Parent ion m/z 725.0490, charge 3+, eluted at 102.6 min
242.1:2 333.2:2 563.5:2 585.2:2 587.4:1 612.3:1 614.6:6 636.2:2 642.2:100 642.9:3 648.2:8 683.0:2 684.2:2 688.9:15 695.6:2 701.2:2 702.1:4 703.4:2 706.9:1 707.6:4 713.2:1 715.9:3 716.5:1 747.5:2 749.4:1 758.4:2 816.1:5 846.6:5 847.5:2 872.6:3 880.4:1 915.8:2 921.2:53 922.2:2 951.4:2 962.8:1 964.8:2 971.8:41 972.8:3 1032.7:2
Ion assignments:
y16+++: 614.6
y17-H2O+++: 642.2
y17+++ or y5: 648.2
y12++: 702.1
y14++: 816.1
y15++: 872.6
y16++: 921.2
y17++: 971.8
Best match: AC[+57.0215]TPIDIDQVEPVSDIVK[+8.0142]R[+10.0083]
ID confidence: 0.90
Error: +1.7 ppm
Bond coverage: 5 of 18
Protein match: Glutamate synthase, large subunit (gltB, A0A0H3KEH4)
Taxon: Staphylococcus aureus

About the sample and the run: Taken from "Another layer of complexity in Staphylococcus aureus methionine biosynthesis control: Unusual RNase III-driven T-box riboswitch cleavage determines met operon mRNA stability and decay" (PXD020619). Sample source (organism): Staphylococcus aureus subsp. aureus str. Newman. Cleaved with trypsin. Method used for fragmentation: CID. MS2 resolution: low (0.5 m/z tolerance).